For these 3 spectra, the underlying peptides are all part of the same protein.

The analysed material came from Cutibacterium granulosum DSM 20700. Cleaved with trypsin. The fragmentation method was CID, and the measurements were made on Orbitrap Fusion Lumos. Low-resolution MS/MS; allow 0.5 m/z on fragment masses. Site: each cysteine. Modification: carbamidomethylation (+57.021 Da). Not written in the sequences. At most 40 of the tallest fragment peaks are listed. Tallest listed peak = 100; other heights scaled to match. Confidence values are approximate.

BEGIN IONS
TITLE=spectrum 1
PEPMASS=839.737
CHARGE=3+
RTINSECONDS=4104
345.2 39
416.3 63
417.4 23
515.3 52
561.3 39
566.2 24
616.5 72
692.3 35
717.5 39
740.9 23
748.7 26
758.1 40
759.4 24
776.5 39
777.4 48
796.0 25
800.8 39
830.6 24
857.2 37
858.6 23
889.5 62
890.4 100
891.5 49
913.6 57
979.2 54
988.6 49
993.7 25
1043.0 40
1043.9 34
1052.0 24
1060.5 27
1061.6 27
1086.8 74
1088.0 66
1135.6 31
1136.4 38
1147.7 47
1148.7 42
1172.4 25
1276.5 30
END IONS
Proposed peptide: MDVSQMLEAHVESGLNCTVAGIR
Confidence: 99%
Peak labels: y3 at 345.2, y4 at 416.3, y5 at 515.3, y6 at 616.5, y7 at 776.5, y8 at 890.4, y10 at 1060.5, y11 at 1147.7, y12 at 1276.5, y16++ at 857.2, y17++ at 913.6, y18++ at 979.2, y19++ at 1043.0, y20++ at 1086.8, y21++ at 1136.4, b5 at 561.3, b6 at 692.3, b22++ at 1172.4, y7-NH3 at 759.4, b14++ or y21+++ at 758.1, y4 M+1 at 417.4, y8 M+1 at 891.5, y11 M+1 at 1148.7

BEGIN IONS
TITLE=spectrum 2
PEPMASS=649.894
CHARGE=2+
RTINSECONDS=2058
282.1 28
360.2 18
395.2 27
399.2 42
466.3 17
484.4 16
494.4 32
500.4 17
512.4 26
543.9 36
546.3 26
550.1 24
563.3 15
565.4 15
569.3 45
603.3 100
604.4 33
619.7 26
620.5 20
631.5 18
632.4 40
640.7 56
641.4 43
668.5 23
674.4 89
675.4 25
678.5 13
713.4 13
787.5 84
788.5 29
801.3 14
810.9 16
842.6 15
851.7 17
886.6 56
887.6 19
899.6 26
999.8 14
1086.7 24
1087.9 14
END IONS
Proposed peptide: VLSIVLAGGEGKR
Confidence: 99%
Peak labels: y3 at 360.2, y5 at 546.3, y6 at 603.3, y7 at 674.4, y8 at 787.5, y9 at 886.6, y10 at 999.8, y10++ at 500.4, y11 at 1086.7, y11++ at 543.9, b5 at 512.4, b4-H2O at 395.2, b5-H2O at 494.4, b7-H2O at 678.5, a5 at 484.4, a7 at 668.5, parent-H2O++ at 640.7, y6 M+1 at 604.4, y7 M+1 at 675.4, y8 M+1 at 788.5, y9 M+1 at 887.6, y11 M+1 at 1087.9

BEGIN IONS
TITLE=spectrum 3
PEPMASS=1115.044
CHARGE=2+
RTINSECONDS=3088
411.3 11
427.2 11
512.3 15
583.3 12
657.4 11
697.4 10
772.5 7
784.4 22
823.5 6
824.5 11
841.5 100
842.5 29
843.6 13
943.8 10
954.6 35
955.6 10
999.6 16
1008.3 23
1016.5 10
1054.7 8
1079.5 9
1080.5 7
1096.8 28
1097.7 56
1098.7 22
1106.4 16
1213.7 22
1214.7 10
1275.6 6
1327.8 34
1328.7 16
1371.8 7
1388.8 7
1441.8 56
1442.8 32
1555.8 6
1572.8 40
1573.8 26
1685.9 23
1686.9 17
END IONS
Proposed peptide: VDESILMNNVCIGSNATVHR
Confidence: 99%
Peak labels: y3 at 411.3, y4 at 512.3, y5 at 583.3, y6 at 697.4, y7 at 784.4, y8 at 841.5, y9 at 954.6, y11 at 1213.7, y12 at 1327.8, y13 at 1441.8, y14 at 1572.8, y15 at 1685.9, y17++ at 943.8, y18++ at 1008.3, b6 at 657.4, b9 at 1016.5, b11 at 1275.6, b12 at 1388.8, y8-H2O at 823.5, y8-NH3 at 824.5, y14-NH3 at 1555.8, b12-NH3 at 1371.8, b10-H2O or y10-NH3 at 1097.7, parent-H2O++ at 1106.4, y8 M+1 at 842.5, y9 M+1 at 955.6, y11 M+1 at 1214.7, y12 M+1 at 1328.7, y13 M+1 at 1442.8, y14 M+1 at 1573.8, y15 M+1 at 1686.9

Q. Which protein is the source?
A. Glucose-1-phosphate adenylyltransferase (glgC, U1GBX8).

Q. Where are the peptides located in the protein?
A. VLSIVLAGGEGKR (8-20), MDVSQMLEAHVESGLNCTVAGIR (133-155), VDESILMNNVCIGSNATVHR (344-363).

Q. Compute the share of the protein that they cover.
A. Covered residues: 56/408 (14%).